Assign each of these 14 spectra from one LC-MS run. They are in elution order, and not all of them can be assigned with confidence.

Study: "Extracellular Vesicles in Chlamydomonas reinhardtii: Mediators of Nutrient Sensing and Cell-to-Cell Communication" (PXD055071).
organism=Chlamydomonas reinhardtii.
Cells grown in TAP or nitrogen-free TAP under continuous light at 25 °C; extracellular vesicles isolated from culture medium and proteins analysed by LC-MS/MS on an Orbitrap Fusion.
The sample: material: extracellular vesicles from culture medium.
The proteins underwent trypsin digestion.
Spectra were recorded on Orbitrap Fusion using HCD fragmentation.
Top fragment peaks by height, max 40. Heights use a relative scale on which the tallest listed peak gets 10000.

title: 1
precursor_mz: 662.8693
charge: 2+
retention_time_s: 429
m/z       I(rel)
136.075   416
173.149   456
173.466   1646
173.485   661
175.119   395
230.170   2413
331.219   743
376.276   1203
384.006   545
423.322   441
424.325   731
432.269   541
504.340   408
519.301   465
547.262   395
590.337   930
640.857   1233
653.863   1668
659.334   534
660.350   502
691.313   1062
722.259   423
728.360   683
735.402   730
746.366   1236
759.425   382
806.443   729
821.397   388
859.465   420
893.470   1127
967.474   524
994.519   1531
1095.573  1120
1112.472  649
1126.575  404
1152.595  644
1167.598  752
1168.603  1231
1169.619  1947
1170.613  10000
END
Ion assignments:
mz,ion
376.276,y1
504.340,y2
735.402,y4
806.443,y5
893.470,y6
994.519,y7
331.219,b1
432.269,b2
519.301,b3
590.337,b4
821.397,b6
653.863,precursor-H2O²⁺
230.170,cleaved tag
Best candidate: [TMT6plex]-TTSAAC[Carbamidomethyl]QK[TMT6plex]
Confidence in the match: 99%
Also possible: n/a
Cleavages seen: 6 of 7
Precursor neutral mass: 1323.724 Da
Termini: one end was not made by the enzyme
Stretches of unproven order: A5-C6

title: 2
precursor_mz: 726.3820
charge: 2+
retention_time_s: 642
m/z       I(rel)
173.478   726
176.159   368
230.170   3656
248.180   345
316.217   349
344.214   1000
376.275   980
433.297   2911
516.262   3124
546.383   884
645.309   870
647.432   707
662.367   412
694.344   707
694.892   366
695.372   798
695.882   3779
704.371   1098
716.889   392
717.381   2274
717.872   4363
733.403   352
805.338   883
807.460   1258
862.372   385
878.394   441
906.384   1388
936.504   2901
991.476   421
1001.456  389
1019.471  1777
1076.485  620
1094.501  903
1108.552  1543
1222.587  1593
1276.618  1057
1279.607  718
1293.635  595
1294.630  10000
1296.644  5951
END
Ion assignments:
mz,ion
376.275,y1
433.297,y2
546.383,y3
647.432,y4
807.460,y5
936.504,y6
1108.552,y8
344.214,b1
516.262,b3
645.309,b4
805.338,b5
906.384,b6
1019.471,b7
1076.485,b8
1001.456,b7-H2O
316.217,a1
878.394,a6
991.476,a7
717.381,precursor-H2O²⁺
717.872,precursor-NH3²⁺
230.170,cleaved tag
Best candidate: [TMT6plex]-NGDEC[Carbamidomethyl]TIGK[TMT6plex]
Confidence in the match: 99%
Also possible: n/a
Cleavages seen: 7 of 8
Precursor neutral mass: 1450.749 Da
Termini: one end was not made by the enzyme
Stretches of unproven order: G2-D3

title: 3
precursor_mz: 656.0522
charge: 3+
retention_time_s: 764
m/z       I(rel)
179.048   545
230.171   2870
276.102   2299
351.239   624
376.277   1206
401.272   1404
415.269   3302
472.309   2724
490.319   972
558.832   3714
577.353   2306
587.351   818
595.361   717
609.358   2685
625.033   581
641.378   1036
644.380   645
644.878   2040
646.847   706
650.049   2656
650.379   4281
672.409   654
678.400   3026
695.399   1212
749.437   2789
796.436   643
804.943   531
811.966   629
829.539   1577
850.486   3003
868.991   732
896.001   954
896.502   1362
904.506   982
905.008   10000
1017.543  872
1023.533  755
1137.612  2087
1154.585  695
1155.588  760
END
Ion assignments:
mz,ion
376.277,y1
490.319,y2
577.353,y3
678.400,y4
749.437,y5
850.486,y6
1137.612,y8
811.966,y10²⁺
351.239,b2²⁺
829.539,b3
415.269,b3²⁺
558.832,b5²⁺
609.358,b6²⁺
644.878,b7²⁺
695.399,b8²⁺
472.309,y2-H2O
1023.533,y7-NH3
650.049,precursor-H2O³⁺
650.379,precursor-NH3³⁺
230.171,cleaved tag
Best candidate: [TMT6plex]-NK[TMT6plex]QPW[Trp->Kynurenin]TATSNK[TMT6plex]
Confidence in the match: 90%
Also possible: n/a
Cleavages seen: 9 of 10
Precursor neutral mass: 1965.135 Da
Stretches of unproven order: P4-W5

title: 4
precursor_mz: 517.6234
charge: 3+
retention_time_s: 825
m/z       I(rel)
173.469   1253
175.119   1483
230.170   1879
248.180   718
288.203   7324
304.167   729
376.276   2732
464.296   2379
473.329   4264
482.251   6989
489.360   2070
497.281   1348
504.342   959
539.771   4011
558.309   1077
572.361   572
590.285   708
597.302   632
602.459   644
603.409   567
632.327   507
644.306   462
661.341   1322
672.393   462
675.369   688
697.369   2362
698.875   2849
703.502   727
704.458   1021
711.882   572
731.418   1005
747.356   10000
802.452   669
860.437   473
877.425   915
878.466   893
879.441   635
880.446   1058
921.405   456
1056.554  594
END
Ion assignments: no assignments
Best candidate: unidentified
Precursor neutral mass: 1549.848 Da

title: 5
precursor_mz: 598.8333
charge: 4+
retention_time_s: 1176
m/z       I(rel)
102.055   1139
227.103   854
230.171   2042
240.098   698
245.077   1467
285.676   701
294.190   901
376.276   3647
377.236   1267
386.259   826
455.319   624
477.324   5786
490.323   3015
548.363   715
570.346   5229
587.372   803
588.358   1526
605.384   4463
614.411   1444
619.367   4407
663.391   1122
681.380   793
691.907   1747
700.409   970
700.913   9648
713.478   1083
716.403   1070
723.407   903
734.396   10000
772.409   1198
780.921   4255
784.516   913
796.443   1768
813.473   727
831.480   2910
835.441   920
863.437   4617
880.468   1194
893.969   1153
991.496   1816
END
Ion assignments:
mz,ion
376.276,y1
477.324,y2
605.384,y3
831.480,y5
700.913,y8²⁺
377.236,b1
490.323,b2
619.367,b3
734.396,b4
863.437,b5
991.496,b6
723.407,b8²⁺
780.921,b9²⁺
893.969,b11²⁺
587.372,y3-H2O
588.358,y3-NH3
294.190,y3-H2O²⁺
813.473,y5-H2O
691.907,y8-H2O²⁺
772.409,b9-NH3²⁺
835.441,a5
227.103,int(PE)
245.077,int(ED)
455.319,int(PK[TMT6plex])
570.346,int(PK[TMT6plex]D)
796.443,int(PK[TMT6plex]DPE)
102.055,imm. E
230.171,cleaved tag
Best candidate: [TMT6plex]-FLEDEQPK[TMT6plex]DPEQTK[TMT6plex] at M+1
Confidence in the match: 99%
Also possible: n/a
Cleavages seen: 11 of 13
Precursor neutral mass: 2391.304 Da (M+1 peak)
Stretches of unproven order: P7-K8, P10-E11

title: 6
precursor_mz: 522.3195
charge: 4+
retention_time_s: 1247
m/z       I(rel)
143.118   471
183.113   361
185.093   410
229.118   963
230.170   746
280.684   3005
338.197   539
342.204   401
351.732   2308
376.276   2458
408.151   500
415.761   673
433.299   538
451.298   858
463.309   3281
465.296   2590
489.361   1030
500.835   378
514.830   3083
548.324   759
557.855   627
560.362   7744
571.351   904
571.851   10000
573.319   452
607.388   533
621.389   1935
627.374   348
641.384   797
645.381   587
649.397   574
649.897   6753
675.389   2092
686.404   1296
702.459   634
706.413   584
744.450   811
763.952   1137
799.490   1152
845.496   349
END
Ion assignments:
mz,ion
376.276,y1
463.309,y2
560.362,y3
280.684,y3²⁺
675.389,y4
338.197,y4²⁺
845.496,y6
702.459,b2
351.732,b2²⁺
415.761,b4²⁺
465.296,b5²⁺
514.830,b6²⁺
571.851,b7²⁺
621.389,b8²⁺
649.897,b9²⁺
763.952,b11²⁺
641.384,b9-NH3²⁺
185.093,int(PS)
229.118,int(ID)
230.170,cleaved tag
Best candidate: [TMT6plex]-K[TMT6plex]N[Deamidated]GAVVNVGIDPSK[TMT6plex]
Confidence in the match: 99%
Also possible: n/a
Cleavages seen: 11 of 13
Precursor neutral mass: 2085.249 Da
Stretches of unproven order: K1-N2, G3-A4

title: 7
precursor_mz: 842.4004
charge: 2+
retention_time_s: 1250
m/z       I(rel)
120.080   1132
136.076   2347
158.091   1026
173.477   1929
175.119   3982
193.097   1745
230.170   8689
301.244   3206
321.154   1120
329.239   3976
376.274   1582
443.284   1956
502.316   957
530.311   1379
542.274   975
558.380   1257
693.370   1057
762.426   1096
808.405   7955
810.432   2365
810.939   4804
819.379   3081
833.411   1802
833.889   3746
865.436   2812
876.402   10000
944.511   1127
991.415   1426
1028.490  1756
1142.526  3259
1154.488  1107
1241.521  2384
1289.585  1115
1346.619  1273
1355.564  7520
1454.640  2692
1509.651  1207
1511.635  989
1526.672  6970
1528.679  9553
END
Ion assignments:
mz,ion
175.119,y1
542.274,y4
819.379,y6
991.415,y7
1154.488,y8
1241.521,y9
1355.564,y10
329.239,b1
443.284,b2
530.311,b3
693.370,b4
865.436,b5
1028.490,b6
1142.526,b7
1289.585,b8
1346.619,b9
158.091,y1-NH3
321.154,y2-NH3
301.244,a1
502.316,a3
833.411,precursor-H2O²⁺
833.889,precursor-NH3²⁺
120.080,imm. F
136.076,imm. Y
230.170,cleaved tag
Best candidate: [TMT6plex]-VNSYD[Carbamidomethyl]YNFGYR
Confidence in the match: 55%
Also possible: another sequence or form (confidence 45%)
Precursor neutral mass: 1682.786 Da

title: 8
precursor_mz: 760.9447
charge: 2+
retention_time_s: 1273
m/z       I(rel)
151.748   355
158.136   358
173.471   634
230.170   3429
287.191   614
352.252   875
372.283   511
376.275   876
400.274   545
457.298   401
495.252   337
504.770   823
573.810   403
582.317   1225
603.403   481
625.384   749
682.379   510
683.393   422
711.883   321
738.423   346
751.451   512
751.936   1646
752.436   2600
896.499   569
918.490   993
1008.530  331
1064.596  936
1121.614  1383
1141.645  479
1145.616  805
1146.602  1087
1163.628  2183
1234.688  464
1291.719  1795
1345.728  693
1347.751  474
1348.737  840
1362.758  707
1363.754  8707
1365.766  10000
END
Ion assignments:
mz,ion
376.275,y1
603.403,y3
1064.596,y8
1121.614,y9
1234.688,y10
287.191,b1
400.274,b2
457.298,b3
918.490,b8
1145.616,b10
372.283,a2
751.936,precursor-H2O²⁺
752.436,precursor-NH3²⁺
230.170,cleaved tag
Best candidate: [TMT6plex]-GLGPGGVELNK[TMT6plex] with a sodium ion in place of a proton (+21.982 Da) (unlocalised)
Confidence in the match: 90%
Also possible: n/a
Precursor neutral mass: 1519.875 Da

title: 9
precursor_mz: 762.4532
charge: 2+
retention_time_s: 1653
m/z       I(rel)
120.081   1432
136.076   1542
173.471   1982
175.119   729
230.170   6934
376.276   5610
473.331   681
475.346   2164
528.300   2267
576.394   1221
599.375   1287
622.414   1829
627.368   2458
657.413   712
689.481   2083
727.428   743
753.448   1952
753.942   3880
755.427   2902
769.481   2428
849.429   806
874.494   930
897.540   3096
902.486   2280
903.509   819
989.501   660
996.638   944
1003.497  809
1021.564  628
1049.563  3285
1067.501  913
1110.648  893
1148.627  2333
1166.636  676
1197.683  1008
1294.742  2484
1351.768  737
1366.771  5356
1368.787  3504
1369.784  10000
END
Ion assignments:
mz,ion
376.276,y1
475.346,y2
622.414,y3
769.481,y4
897.540,y5
1110.648,y7
1197.683,y8
528.300,b3
627.368,b4
755.427,b5
902.486,b6
1049.563,b7
1148.627,b8
599.375,a4
727.428,a5
874.494,a6
1021.564,a7
753.448,precursor-H2O²⁺
753.942,precursor-NH3²⁺
120.081,imm. F
230.170,cleaved tag
Best candidate: [TMT6plex]-PSNVQFFVK[TMT6plex]
Confidence in the match: 99%
Also possible: n/a
Cleavages seen: 8 of 8
Precursor neutral mass: 1522.892 Da
Stretches of unproven order: none

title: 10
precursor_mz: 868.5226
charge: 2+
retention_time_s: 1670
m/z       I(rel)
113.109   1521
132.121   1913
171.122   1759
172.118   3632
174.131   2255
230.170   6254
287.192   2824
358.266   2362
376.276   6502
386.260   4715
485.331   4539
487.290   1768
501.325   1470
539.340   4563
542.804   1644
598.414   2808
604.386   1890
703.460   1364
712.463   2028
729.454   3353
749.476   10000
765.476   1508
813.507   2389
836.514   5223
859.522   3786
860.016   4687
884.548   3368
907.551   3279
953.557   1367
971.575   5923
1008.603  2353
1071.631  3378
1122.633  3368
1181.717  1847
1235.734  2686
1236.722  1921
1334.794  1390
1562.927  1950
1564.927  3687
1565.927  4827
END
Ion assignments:
mz,ion
376.276,y1
539.340,y2
765.476,y4
287.192,b1
386.260,b2
485.331,b3
598.414,b4
712.463,b5
813.507,b6
884.548,b7
971.575,b8
953.557,b8-H2O
358.266,a2
859.522,precursor-H2O²⁺
860.016,precursor-NH3²⁺
230.170,cleaved tag
Best candidate: [TMT6plex]-GVVLNTASP[Oxidation]IYK[TMT6plex]
Confidence in the match: 75%
Also possible: another sequence or form (confidence 25%)
Precursor neutral mass: 1735.031 Da

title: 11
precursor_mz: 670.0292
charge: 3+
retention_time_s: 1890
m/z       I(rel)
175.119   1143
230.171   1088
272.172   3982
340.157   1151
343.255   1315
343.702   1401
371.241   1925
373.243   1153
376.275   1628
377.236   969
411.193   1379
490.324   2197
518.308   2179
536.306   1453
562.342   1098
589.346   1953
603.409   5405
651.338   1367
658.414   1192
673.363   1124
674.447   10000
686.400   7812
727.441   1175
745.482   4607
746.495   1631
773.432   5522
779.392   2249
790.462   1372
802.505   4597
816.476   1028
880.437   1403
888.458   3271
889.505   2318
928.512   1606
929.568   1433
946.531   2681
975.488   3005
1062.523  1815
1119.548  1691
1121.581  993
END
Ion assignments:
mz,ion
175.119,y1
272.172,y2
371.241,y3
518.308,y4
589.346,y5
686.400,y6
343.702,y6²⁺
773.432,y7
888.458,y8
975.488,y9
1062.523,y10
1119.548,y11
377.236,b1
490.324,b2
603.409,b3
674.447,b4
745.482,b5
802.505,b6
230.171,cleaved tag
Best candidate: [TMT6plex]-FLLAAGSGSSDSPAFVPR
Confidence in the match: 99%
Also possible: n/a
Cleavages seen: 17 of 17
Precursor neutral mass: 2007.066 Da
Termini: one end was not made by the enzyme
Stretches of unproven order: none

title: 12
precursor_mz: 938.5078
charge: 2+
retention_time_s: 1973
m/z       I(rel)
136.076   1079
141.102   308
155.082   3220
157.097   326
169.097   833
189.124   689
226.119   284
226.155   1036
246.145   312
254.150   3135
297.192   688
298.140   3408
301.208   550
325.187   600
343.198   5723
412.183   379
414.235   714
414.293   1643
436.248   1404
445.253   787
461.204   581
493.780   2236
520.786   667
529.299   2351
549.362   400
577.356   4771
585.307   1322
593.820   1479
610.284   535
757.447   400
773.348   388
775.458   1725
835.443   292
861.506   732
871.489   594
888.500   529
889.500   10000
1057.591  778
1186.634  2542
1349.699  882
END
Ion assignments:
mz,ion
189.124,y2
246.145,y3
343.198,y4
414.235,y5
301.208,b1
414.293,b2
577.356,b3
775.458,b5
889.500,b6
1057.591,b8
1186.634,b9
1349.699,b10
325.187,y4-H2O
757.447,b5-H2O
871.489,b6-H2O
549.362,a3
861.506,a6
141.102,int(PA-CO)
155.082,int(PG)
157.097,int(GV)
169.097,int(PA)
226.119,int(APG)
254.150,int(PGV)
298.140,int(PAE)
412.183,int(NPAE)
461.204,int(PAEY)
610.284,int(PTNPAE)
136.076,imm. Y
Best candidate: [TMT6plex]-AIYPTNPAEYLAPGVA
Confidence in the match: 99%
Also possible: n/a
Cleavages seen: 12 of 15
Precursor neutral mass: 1875.001 Da
Termini: one end was not made by the enzyme
Stretches of unproven order: P4-T5, P7-A8, V15-A16

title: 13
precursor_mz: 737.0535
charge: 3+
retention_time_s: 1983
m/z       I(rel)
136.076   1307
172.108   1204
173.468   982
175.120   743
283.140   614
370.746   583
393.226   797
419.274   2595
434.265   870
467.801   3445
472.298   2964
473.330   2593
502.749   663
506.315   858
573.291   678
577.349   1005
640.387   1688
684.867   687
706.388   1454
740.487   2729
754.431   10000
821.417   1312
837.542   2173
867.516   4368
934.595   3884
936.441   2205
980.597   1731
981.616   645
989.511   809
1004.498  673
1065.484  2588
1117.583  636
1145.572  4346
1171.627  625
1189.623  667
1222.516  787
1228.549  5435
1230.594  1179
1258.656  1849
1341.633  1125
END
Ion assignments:
mz,ion
175.120,y1
393.226,y3
577.349,y5
706.388,y6
821.417,y7
936.441,y8
1065.484,y9
1228.549,y10
1341.633,y11
472.298,b2
640.387,b4
754.431,b5
867.516,b6
980.597,b7
283.140,int(PAN)
136.076,imm. Y
Best candidate: [TMT6plex]-EIPANIIYEDDEALAFR at M+1
Confidence in the match: 99%
Also possible: n/a
Cleavages seen: 12 of 16
Precursor neutral mass: 2208.139 Da (M+1 peak)
Stretches of unproven order: E1-I2, P3-A4, A13-L14, A15-F16

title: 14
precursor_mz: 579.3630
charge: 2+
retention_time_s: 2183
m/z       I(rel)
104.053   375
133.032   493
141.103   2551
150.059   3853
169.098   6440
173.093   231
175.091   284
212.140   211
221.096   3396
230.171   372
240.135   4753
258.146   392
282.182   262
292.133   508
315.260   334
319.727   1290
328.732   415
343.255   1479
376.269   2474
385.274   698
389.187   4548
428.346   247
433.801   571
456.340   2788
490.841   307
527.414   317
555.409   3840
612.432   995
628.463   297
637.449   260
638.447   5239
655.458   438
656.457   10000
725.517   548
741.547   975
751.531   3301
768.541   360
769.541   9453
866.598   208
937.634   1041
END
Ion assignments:
mz,ion
150.059,y1
221.096,y2
292.133,y3
389.187,y4
343.255,b1
456.340,b2
555.409,b3
656.457,b4
769.541,b5
866.598,b6
937.634,b7
638.447,b4-H2O
751.531,b5-H2O
315.260,a1
428.346,a2
527.414,a3
628.463,a4
741.547,a5
141.103,int(PA-CO)
169.098,int(PA)
240.135,int(PAA)
282.182,int(LPA)
104.053,imm. M
230.171,cleaved tag
Best candidate: [TMT6plex]-LLVTLPAAM
Confidence in the match: 99%
Also possible: n/a
Cleavages seen: 8 of 8
Precursor neutral mass: 1156.711 Da
Termini: one end was not made by the enzyme
Stretches of unproven order: none